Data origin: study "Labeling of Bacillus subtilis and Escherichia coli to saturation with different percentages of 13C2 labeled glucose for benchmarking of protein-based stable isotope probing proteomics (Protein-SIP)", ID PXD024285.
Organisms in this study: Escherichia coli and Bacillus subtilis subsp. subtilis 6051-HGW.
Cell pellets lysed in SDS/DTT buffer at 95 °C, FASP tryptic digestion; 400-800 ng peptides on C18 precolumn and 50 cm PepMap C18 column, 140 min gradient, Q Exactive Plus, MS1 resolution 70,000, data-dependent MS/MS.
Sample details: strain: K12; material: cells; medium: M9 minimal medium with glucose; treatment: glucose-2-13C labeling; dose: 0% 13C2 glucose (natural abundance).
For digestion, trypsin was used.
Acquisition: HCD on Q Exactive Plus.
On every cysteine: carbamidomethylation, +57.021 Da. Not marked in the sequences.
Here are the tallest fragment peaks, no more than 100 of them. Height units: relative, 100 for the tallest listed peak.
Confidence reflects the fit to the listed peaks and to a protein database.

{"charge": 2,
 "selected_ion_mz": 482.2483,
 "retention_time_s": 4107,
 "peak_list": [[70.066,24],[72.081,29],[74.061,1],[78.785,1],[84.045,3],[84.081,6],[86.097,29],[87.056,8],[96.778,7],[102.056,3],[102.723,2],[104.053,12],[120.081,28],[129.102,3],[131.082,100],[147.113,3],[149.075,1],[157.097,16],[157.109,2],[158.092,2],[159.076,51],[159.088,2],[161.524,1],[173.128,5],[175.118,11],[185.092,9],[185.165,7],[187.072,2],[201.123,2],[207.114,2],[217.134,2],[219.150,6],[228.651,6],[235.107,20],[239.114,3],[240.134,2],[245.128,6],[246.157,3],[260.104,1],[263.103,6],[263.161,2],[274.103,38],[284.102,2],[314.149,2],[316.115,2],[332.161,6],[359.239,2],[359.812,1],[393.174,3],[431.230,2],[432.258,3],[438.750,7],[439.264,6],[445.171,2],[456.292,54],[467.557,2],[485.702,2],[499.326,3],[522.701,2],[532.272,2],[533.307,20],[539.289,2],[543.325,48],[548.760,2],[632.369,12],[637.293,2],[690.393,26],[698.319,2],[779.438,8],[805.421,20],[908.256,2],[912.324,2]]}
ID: SADFSPLAR - firm
Modifications: none | Molecular formula: C42H66N12O14 | Calculated monoisotopic mass: 962.4821 Da | Intensity explained: 67% | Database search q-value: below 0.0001 | Protein match: UDP-N-acetylmuramoylalanine--D-glutamate ligase (murD, Q8X9Y9) | Observed mass: 962.482 Da | Stretches of unproven order: S1-A2
Interpreted peaks:
ion	m/z
imm. P	70.066
imm. L/I	86.097
imm. F	120.081
a2	131.082
y1-18	157.109
y1-17	158.092
b2	159.076
y1	175.118
int. AD	187.072
int. FS-28	207.114
y4^2	228.651
int. FS	235.107
y2	246.157
int. DF	263.103
y5-18^2	263.161
b3	274.103
y3	359.239
y4-17	439.264
y4	456.292
y5	543.325
y6	690.393
y7	805.421
Further peaks fit a co-eluting peptide: SPFVTSGIR, 2+, precursor 482.27. Ions: b2 185.092, b3 332.161, b4 431.230, y4 432.258, b5 532.272, y5 533.307, y6 632.369, y7 779.438